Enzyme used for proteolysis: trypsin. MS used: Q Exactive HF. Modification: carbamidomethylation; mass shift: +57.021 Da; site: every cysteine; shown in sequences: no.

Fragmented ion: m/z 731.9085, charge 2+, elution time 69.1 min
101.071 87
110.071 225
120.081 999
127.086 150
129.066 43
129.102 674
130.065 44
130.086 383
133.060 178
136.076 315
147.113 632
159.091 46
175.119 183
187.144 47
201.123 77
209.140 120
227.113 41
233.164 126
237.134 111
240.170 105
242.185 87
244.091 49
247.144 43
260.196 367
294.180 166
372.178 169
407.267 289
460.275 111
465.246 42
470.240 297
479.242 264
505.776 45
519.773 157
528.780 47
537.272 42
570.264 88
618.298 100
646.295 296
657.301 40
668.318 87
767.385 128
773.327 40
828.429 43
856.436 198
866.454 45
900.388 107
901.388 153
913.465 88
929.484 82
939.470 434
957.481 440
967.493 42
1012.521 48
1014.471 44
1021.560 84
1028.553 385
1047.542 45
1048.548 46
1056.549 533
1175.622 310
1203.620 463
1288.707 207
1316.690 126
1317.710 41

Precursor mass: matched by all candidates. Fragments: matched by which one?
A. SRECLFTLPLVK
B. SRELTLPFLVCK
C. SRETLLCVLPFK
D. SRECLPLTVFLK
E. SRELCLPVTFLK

D (SRECLPLTVFLK). Totals of matched b and y ions: 3 for A, 2 for B, 3 for C, 12 for D and 9 for E.

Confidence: 0.99
Peak assignments:
120.08: immonium F
129.10: y1-H2O
130.09: y1-NH3
147.11: y1
201.12: internal TV
227.11: b2-NH3
242.19: y2-H2O
247.14: internal VF
260.20: y2
372.18: b6++
407.27: y3
470.24: b8-H2O++
479.24: b8++
519.77: b9-H2O++
528.78: b9++
618.30: a5
646.30: b5
856.44: b7
929.48: a8
939.47: b8-H2O
957.48: b8
1028.55: a9
1056.55: b9
1175.62: a10
1203.62: b10
1288.71: a11
1316.69: b11